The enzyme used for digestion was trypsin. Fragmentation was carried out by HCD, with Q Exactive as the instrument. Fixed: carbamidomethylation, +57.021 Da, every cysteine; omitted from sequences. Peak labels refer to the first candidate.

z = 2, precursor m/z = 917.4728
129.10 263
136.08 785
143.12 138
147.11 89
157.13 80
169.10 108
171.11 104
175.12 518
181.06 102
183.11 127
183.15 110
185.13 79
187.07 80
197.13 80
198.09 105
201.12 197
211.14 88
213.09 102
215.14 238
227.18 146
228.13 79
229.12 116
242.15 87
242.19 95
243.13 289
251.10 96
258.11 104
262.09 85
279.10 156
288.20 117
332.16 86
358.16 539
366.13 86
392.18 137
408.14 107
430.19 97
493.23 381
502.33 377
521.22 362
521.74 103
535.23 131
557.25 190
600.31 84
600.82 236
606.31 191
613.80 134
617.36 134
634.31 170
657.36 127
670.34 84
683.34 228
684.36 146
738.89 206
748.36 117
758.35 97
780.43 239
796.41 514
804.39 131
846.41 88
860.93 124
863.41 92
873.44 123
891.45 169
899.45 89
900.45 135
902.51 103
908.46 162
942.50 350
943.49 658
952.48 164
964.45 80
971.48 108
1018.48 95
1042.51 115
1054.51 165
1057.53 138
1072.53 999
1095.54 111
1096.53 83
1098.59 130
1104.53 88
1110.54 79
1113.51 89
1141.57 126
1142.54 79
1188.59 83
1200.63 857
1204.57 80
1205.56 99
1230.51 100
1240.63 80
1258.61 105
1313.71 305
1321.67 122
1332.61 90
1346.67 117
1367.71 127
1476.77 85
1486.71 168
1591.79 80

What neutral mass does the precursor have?
In daltons, 1832.931, from (m/z − 1.00728) × 2.

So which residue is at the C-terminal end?
Arginine [R].

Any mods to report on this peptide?
No reportable modification.

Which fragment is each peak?
175.12 [y1+], 288.20 [y2+], 502.33 [y4+], 617.36 [y5+], 780.43 [y6+], 943.49 [y7+], 1072.53 [y8+], 1200.63 [y9+], 600.82 [y9++], 1313.71 [y10+], 657.36 [y10++], 1476.77 [y11+], 738.89 [y11++], 1591.79 [y12+], 796.41 [y12++], 860.93 [y13++], 243.13 [b2+], 358.16 [b3+], 521.22 [b4+], 634.31 [b5+], 891.45 [b7+], 1054.51 [b8+], 1332.61 [b10+], 873.44 [b7-H2O+], 215.14 [a2+], 493.23 [a4+], 908.46 [precursor-H2O++], 227.18 [int. IL], 242.19 [int. LK], 251.10 [int. DY-CO], 279.10 [int. DY], 392.18 [int. DYL], 408.14 [int. EDY], 136.08 [immonium Y]

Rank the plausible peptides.
LEDYLKEYYDTILR - confident, 99%

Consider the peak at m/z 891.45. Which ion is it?
The m/z 891.45 peak is b7+, meaning the first 7 residues (LEDYLKE), charge 1+.

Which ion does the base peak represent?
The identity of the m/z 1072.53 peak is y8+: the last 8 residues (EYYDTILR), charge 1+.